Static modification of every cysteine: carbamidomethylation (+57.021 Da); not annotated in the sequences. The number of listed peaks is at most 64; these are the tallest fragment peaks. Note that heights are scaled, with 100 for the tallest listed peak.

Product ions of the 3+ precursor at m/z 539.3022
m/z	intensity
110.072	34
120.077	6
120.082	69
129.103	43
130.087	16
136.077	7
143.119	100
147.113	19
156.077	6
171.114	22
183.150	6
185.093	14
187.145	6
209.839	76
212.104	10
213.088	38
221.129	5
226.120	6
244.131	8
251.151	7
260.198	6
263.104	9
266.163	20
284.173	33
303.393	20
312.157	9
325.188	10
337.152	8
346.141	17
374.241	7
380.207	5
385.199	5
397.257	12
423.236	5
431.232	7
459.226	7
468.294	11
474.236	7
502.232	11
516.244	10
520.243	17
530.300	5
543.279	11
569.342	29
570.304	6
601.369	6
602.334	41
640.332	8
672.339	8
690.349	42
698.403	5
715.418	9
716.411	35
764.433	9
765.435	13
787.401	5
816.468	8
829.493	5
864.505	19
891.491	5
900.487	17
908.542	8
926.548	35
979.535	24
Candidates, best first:
#1 GLEDKFPLFTAIHK 99%
Monoisotopic mass: 1614.8770 Da; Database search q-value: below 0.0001
Fragment matches: 110.072 is immonium H | 120.082 is immonium F | 129.103 is y1-H2O | 130.087 is y1-NH3 | 143.119 is a2 | 147.113 is y1 | 171.114 is b2 | 244.131 is int. DK | 251.151 is int. IH | 266.163 is y2-H2O | 284.173 is y2 | 385.199 is b7-H2O++ | 397.257 is y3 | 423.236 is int. TAIH | 468.294 is y4 | 520.243 is int. EDKF | 530.300 is int. PLFTA | 543.279 is b5 | 569.342 is y5 | 672.339 is b6-H2O | 690.349 is b6 | 698.403 is y6-H2O | 716.411 is y6 | 787.401 is b7 | 829.493 is y7 | 900.487 is b8 | 908.542 is y8-H2O | 926.548 is y8

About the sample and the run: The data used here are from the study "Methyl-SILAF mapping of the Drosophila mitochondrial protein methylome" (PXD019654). Sample source (organism): Drosophila melanogaster. Digestion: trypsin. Fragmentation = HCD.